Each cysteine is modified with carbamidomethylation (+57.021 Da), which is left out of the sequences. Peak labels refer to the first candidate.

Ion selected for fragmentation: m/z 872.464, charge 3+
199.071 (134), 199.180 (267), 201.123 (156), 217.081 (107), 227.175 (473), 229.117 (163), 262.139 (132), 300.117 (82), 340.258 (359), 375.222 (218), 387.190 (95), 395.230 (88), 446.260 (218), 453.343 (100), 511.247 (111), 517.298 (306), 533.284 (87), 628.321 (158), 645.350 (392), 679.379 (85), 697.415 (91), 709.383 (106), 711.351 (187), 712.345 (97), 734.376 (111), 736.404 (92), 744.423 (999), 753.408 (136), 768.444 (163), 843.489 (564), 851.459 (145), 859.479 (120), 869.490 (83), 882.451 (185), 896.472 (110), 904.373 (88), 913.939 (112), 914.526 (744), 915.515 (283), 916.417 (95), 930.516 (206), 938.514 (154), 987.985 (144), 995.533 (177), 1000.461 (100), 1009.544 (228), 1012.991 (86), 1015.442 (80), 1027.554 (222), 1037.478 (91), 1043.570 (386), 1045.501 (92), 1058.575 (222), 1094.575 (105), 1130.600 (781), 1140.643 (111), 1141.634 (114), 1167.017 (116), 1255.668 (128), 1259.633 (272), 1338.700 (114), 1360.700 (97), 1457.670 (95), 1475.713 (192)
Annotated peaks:
m/z 262.139: y(2)
m/z 375.222: y(3)
m/z 446.260: y(4)
m/z 517.298: y(5)
m/z 645.350: y(6)
m/z 744.423: y(7)
m/z 843.489: y(8)
m/z 914.526: y(9)
m/z 1043.570: y(10)
m/z 1130.600: y(11)
m/z 1259.633: y(12)
m/z 1360.700: y(13)
m/z 1475.713: y(14)
m/z 227.175: b(2)
m/z 340.258: b(3)
m/z 453.343: b(4)
m/z 697.415: b(6)
m/z 768.444: b(7)
m/z 869.490: b(8)
m/z 1027.554: b(10)
m/z 1140.643: b(11)
m/z 1255.668: b(12)
m/z 628.321: y(6)-NH3
m/z 938.514: b(9)-H2O
m/z 1009.544: b(10)-H2O
m/z 1338.700: b(13)-H2O
m/z 199.180: a(2)
m/z 199.071: DT-H2O internal
m/z 201.123: LD-CO internal
m/z 217.081: DT internal
m/z 229.117: LD internal
Candidates:
1. ILLLDEATSALDTESEAVVQAALDK 99%
Mods: none
Calculated monoisotopic mass: 2614.3589 Da
Intensity explained: 68%
Bonds covered: 20 of 24
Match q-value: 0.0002

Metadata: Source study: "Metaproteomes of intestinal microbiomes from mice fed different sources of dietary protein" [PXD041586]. Study of how the source of dietary protein changes gut microbiota composition and function in mice, using metaproteomics of fecal samples. Conventional and germ-free C57BL/6J mice were fed a series of defined diets (soy, casein, brown rice, yeast, pea, egg white protein at 20% or 40%) for one week each, with feces collected at the end of each week. Sample details: strain: C57BL/6J; material: feces; treatment: 20% casein protein diet. For digestion, trypsin was used. The measurements used Q Exactive HF as the mass spectrometer and HCD for fragmentation.